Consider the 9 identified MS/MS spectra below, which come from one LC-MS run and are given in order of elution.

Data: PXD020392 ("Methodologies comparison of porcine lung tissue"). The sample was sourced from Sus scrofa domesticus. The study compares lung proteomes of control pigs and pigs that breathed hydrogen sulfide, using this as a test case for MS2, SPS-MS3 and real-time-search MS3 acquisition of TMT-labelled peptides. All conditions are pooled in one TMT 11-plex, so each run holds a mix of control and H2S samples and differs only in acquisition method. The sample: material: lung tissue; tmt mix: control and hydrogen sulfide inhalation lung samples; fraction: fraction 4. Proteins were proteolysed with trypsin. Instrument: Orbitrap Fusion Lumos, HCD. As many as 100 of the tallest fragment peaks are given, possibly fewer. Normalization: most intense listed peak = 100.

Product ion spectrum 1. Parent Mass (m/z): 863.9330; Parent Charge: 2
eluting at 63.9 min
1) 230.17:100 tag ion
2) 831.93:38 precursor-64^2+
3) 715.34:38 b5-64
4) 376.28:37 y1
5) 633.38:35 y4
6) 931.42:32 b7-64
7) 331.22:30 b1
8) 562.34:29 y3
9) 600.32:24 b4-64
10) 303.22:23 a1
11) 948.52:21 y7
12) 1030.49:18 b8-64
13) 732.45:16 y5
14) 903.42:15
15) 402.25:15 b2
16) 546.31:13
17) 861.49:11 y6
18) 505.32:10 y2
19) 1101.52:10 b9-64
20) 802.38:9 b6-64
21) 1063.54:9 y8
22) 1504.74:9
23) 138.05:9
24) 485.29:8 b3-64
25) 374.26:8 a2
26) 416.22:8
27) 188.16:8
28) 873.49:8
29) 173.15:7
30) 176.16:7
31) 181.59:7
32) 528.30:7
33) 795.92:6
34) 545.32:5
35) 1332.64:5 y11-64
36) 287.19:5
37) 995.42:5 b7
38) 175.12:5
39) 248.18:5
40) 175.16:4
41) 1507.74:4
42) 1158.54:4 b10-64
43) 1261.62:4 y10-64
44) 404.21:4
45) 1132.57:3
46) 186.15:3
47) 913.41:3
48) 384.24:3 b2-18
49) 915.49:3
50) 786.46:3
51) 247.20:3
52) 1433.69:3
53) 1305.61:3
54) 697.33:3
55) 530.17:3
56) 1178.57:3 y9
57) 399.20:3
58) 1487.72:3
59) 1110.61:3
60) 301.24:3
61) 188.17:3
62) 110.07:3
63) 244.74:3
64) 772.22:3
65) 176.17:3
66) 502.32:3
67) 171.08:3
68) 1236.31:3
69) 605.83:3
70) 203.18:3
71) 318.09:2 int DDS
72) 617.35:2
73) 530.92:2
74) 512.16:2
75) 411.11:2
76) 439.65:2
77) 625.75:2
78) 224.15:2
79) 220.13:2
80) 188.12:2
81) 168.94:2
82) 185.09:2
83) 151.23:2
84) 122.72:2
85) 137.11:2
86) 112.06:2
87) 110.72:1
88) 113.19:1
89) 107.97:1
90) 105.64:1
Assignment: [+229.1629]-TAM[+15.9949]DDSEVAGEK[+229.1629]
Certainty: high, 99%
Monoisotopic mass: 1725.8497 Da; Intensity explained: 69%; Backbone bonds with an ion: 11 of 11; Order taken from the database: none

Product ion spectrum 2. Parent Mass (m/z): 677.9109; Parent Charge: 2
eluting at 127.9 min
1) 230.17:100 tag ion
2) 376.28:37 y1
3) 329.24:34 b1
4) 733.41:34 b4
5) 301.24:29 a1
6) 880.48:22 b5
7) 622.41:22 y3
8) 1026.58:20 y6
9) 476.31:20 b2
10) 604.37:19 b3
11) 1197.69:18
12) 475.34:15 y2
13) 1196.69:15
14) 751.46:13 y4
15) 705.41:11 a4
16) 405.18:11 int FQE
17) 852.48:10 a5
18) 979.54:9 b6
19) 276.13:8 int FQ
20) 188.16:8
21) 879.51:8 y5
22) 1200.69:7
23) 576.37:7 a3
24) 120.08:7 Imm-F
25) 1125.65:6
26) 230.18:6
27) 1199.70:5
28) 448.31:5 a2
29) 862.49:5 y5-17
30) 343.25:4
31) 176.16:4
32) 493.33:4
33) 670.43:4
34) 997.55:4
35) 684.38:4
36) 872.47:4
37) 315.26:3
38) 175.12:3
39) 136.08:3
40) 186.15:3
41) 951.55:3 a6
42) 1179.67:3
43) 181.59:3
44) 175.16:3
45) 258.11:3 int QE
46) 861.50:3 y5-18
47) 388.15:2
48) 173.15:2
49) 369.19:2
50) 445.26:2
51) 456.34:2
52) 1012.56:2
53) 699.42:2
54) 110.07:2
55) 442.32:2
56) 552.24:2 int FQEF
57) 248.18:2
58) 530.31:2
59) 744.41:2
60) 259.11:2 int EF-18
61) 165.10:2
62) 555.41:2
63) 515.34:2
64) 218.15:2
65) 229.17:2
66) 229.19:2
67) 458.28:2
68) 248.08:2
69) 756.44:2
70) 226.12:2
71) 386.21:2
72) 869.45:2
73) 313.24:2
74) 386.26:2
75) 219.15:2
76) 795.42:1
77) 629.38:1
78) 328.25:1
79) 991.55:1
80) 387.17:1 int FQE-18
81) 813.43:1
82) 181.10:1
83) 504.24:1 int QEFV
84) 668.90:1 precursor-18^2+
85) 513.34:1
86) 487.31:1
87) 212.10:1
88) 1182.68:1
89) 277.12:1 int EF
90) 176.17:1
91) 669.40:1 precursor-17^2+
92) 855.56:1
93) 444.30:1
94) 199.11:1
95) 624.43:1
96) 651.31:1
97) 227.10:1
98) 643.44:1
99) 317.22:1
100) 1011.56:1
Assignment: [+229.1629]-VFQEFVK[+229.1629]
Certainty: high, 99%
Monoisotopic mass: 1353.8062 Da; Intensity explained: 71%; Backbone bonds with an ion: 6 of 6; Order taken from the database: none

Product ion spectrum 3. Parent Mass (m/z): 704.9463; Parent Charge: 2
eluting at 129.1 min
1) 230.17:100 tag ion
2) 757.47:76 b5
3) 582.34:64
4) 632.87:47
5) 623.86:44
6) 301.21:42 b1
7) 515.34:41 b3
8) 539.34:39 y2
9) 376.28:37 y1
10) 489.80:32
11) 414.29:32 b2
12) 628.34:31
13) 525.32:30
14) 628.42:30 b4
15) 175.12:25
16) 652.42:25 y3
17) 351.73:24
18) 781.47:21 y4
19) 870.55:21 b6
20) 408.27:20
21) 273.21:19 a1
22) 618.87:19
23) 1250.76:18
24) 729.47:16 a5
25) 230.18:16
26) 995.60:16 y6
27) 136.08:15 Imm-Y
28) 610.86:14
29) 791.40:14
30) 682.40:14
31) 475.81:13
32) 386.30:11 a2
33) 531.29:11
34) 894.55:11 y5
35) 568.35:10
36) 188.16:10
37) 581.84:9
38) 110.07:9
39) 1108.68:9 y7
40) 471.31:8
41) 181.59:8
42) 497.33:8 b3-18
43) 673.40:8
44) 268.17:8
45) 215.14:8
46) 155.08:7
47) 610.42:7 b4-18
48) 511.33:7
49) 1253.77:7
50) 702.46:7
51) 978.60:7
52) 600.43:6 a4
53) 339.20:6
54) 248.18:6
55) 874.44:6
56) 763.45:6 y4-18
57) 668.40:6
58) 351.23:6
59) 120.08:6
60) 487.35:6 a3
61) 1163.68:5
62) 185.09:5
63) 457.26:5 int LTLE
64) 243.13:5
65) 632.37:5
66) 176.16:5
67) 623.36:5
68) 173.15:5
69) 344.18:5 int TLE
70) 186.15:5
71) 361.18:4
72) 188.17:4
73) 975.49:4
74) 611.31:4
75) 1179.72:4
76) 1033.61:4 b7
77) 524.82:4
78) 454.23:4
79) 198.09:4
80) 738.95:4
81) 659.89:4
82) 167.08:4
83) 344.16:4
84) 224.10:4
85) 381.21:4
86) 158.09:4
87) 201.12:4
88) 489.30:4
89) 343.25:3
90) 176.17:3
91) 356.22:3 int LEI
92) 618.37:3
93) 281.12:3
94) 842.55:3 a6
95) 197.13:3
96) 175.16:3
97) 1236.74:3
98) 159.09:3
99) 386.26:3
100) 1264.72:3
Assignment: [+229.1629]-ALTLEIYK[+229.1629]
Certainty: high, 99%
Monoisotopic mass: 1407.8743 Da; Intensity explained: 46%; Backbone bonds with an ion: 7 of 7; Organism: Sus scrofa; Order taken from the database: none

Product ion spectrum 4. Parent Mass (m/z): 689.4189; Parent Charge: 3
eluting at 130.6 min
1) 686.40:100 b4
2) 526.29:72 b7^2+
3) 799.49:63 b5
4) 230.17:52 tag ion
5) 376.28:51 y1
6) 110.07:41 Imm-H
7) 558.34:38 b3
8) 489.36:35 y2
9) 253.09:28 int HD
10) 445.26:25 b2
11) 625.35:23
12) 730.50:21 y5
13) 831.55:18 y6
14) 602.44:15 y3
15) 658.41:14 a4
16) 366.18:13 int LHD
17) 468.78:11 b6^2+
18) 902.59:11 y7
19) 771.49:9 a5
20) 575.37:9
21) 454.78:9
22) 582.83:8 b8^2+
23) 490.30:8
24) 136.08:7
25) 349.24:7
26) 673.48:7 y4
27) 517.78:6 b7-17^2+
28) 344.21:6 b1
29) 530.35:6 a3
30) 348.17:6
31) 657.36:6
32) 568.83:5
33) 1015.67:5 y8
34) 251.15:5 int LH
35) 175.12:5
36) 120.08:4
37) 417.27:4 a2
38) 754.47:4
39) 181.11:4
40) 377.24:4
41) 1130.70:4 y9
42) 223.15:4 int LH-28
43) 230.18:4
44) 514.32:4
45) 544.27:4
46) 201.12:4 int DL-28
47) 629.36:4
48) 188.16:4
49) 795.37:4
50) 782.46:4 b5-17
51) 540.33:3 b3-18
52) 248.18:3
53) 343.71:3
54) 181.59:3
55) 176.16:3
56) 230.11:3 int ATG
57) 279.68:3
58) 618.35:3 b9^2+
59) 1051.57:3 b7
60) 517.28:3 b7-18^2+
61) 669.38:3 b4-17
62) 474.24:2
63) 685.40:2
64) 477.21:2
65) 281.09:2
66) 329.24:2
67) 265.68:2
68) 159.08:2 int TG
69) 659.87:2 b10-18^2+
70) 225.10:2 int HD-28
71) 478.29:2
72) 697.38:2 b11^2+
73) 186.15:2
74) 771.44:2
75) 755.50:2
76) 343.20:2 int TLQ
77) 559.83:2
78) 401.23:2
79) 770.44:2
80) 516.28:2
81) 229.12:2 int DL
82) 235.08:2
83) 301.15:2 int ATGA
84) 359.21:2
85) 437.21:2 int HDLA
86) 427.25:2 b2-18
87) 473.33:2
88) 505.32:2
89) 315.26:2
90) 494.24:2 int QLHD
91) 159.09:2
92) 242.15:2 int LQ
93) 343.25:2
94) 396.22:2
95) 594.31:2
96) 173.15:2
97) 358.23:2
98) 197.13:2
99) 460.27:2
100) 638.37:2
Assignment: [+229.1629]-NTLQLHDLATGALLK[+229.1629]
Certainty: high, 99%
Monoisotopic mass: 2065.2301 Da; Intensity explained: 79%; Backbone bonds with an ion: 14 of 14; Order taken from the database: none

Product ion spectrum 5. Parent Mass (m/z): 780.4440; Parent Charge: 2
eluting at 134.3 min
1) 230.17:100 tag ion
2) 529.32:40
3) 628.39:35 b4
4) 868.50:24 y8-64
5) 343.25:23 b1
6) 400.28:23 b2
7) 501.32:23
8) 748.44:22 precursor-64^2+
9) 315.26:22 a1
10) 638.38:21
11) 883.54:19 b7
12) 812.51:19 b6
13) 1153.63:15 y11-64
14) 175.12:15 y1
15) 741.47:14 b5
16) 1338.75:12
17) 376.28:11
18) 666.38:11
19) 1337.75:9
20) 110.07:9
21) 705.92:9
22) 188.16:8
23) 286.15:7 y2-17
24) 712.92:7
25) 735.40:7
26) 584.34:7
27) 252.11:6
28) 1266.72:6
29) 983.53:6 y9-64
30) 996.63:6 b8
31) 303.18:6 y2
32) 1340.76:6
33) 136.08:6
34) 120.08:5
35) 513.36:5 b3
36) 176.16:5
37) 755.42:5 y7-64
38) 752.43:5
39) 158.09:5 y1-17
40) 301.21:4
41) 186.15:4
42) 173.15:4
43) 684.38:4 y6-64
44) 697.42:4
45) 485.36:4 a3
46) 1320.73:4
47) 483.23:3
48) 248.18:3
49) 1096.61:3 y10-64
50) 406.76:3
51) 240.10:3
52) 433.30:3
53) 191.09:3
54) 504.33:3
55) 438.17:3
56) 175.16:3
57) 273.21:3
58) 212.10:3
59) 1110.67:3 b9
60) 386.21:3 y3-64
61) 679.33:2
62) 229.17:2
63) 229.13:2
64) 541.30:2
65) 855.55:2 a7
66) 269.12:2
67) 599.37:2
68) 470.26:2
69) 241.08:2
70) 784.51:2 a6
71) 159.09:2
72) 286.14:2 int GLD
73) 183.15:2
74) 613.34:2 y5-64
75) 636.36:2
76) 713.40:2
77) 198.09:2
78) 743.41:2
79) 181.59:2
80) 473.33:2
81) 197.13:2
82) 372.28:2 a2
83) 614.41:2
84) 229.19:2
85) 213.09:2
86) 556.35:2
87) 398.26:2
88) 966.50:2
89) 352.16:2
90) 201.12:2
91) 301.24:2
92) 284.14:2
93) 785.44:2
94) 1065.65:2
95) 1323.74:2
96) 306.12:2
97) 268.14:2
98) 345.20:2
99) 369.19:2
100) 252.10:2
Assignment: [+229.1629]-IGLDLAALNM[+15.9949]QR
Certainty: high, 99%
Monoisotopic mass: 1558.8704 Da; Intensity explained: 54%; Backbone bonds with an ion: 11 of 11; Order taken from the database: none

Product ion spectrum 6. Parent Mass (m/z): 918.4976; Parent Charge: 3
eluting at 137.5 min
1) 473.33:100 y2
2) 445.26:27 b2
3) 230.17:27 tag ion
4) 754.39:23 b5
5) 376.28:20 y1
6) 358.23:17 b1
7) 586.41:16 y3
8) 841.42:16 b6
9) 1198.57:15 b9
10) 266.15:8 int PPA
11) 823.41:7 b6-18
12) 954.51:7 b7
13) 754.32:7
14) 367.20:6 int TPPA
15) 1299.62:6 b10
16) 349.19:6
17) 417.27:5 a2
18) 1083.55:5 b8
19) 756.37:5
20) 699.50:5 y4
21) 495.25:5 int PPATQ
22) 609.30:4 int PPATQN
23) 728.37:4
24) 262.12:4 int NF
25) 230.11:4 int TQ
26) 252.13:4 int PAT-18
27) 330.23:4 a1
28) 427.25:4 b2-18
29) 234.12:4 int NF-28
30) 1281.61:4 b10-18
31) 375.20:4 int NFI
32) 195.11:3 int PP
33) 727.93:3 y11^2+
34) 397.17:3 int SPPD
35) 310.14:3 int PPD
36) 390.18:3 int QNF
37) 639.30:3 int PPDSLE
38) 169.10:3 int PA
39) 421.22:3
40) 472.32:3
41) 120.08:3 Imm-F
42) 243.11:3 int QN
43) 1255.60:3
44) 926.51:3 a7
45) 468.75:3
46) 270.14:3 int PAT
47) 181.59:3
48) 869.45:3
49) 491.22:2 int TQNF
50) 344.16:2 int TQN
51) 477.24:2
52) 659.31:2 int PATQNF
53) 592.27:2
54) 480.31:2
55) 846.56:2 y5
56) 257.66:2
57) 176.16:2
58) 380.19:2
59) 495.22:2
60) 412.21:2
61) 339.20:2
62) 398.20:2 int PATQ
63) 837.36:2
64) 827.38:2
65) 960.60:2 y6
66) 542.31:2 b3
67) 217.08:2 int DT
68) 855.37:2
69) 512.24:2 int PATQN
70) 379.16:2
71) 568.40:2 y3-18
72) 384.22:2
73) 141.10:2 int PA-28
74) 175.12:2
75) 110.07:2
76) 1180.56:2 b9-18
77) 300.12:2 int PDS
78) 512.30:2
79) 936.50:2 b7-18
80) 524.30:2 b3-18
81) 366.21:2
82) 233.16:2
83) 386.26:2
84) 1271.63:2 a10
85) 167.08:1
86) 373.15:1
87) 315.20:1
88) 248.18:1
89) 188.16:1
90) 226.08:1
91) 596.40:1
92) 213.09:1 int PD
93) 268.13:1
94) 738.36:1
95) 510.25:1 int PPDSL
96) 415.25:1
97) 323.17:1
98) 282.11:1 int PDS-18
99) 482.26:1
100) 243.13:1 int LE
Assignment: [+229.1629]-QSPPDSLEDTPPATQNFIIPK[+229.1629]
Certainty: high, 99%
Monoisotopic mass: 2752.4689 Da; Intensity explained: 82%; Backbone bonds with an ion: 15 of 20; Order taken from the database: P4-D5, P11-Q15

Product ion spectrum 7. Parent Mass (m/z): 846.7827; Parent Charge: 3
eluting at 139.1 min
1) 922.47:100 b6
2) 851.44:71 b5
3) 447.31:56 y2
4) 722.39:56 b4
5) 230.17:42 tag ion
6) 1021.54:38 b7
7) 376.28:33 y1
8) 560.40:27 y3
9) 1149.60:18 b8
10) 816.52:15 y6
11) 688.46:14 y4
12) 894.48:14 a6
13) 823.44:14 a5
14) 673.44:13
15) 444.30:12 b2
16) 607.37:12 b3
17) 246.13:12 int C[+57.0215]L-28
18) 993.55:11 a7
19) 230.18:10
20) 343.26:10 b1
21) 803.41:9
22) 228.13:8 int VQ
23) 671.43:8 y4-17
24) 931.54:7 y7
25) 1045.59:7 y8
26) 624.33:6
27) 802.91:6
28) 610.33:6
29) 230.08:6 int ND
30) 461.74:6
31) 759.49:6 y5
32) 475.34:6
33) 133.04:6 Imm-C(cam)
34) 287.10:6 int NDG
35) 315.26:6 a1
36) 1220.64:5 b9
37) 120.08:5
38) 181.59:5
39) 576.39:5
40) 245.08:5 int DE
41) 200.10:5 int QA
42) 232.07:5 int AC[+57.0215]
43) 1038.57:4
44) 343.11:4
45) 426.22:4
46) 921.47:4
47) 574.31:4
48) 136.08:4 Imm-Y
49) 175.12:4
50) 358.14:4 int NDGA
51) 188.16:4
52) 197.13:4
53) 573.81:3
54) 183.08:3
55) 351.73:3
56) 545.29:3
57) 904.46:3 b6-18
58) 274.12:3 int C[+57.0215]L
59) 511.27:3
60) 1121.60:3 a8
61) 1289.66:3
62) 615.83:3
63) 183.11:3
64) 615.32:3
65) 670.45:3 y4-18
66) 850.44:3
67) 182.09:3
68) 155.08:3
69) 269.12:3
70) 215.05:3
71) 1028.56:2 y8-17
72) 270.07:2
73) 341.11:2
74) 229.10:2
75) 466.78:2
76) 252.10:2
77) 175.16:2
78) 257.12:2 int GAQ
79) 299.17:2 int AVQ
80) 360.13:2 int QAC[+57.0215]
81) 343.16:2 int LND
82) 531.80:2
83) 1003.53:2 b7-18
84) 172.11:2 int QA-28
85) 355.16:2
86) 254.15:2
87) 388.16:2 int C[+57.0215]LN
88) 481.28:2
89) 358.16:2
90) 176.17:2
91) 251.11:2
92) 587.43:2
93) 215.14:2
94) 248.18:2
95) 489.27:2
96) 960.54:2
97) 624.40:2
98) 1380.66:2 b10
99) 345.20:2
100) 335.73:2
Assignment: [+229.1629]-LTYDEAVQAC[+57.0215]LNDGAQIAK[+229.1629]
Certainty: high, 99%
Monoisotopic mass: 2537.3201 Da; Intensity explained: 78%; Backbone bonds with an ion: 18 of 18; Organism: Sus scrofa; Order taken from the database: none

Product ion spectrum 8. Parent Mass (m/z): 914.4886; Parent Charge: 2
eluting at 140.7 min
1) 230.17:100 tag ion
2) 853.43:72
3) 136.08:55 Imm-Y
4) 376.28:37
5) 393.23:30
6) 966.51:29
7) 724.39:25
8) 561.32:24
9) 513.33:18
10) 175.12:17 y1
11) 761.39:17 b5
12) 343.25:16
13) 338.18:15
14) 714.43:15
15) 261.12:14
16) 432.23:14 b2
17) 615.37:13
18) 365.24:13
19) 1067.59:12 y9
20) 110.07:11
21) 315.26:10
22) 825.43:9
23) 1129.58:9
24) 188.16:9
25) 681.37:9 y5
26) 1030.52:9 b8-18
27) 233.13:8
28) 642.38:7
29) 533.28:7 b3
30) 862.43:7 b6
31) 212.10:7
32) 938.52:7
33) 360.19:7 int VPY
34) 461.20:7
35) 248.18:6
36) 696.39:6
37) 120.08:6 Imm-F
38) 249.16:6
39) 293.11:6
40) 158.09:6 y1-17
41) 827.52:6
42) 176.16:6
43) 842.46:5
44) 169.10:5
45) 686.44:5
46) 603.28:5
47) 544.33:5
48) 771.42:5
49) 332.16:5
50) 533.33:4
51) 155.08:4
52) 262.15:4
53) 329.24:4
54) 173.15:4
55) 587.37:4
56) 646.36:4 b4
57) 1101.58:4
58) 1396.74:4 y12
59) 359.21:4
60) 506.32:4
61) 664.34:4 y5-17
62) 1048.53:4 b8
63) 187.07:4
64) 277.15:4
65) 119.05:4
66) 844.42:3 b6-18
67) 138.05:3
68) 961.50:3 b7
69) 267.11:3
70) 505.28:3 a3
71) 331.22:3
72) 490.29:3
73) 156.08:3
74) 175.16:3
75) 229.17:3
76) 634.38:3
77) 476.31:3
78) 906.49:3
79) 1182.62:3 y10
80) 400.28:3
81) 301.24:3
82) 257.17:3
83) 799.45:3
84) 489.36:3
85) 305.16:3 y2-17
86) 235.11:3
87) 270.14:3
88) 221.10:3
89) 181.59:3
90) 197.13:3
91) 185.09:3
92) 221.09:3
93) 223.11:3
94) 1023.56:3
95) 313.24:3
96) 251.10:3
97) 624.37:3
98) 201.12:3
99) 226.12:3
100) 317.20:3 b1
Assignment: [+229.1629]-SDTIDTVSVPYVFR
Certainty: high, 99%
Monoisotopic mass: 1826.9617 Da; Intensity explained: 33%; Backbone bonds with an ion: 10 of 13; Order taken from the database: P10-F13
Probable second peptide in the scan: [+229.1629]-YPAYELYLYGEGSYAEEHK[+229.1629], 3+, precursor 914.12. Ions: y1 (376.28), b2 (490.29), y2 (513.33), b3 (561.32), y3 (642.38), b4 (724.39), y4 (771.42), y5 (842.46), b5 (853.43), b6 (966.51), b7 (1129.58)

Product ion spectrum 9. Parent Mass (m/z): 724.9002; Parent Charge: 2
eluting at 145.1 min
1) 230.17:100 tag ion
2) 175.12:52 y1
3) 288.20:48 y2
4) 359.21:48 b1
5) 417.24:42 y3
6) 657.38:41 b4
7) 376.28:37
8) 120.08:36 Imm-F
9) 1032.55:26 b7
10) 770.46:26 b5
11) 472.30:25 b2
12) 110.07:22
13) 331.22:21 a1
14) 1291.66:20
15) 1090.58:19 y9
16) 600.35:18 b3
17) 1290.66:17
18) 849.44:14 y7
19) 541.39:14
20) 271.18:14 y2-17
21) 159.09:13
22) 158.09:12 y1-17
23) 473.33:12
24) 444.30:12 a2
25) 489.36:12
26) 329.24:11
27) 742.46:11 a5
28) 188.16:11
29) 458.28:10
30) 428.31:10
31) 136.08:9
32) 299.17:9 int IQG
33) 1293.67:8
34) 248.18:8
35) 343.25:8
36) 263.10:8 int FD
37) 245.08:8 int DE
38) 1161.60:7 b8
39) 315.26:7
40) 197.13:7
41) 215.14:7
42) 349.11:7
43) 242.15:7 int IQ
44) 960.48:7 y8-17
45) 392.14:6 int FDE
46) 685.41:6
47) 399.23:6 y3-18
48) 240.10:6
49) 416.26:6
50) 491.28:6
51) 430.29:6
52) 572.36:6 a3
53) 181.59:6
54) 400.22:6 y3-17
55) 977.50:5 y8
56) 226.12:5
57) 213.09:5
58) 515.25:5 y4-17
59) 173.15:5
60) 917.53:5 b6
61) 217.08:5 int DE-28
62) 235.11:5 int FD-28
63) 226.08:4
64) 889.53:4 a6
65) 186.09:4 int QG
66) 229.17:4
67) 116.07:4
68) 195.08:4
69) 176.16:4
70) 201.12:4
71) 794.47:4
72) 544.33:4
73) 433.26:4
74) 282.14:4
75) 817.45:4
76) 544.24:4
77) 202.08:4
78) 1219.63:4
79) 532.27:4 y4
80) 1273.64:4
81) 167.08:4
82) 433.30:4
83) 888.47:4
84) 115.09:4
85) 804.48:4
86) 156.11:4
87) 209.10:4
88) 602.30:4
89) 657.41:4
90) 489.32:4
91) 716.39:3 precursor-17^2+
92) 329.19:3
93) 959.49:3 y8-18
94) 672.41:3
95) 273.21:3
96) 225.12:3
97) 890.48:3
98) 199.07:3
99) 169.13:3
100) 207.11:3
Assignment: [+229.1629]-EIQGLFDELR
Certainty: high, 99%
Monoisotopic mass: 1447.7874 Da; Intensity explained: 61%; Backbone bonds with an ion: 9 of 9; Order taken from the database: none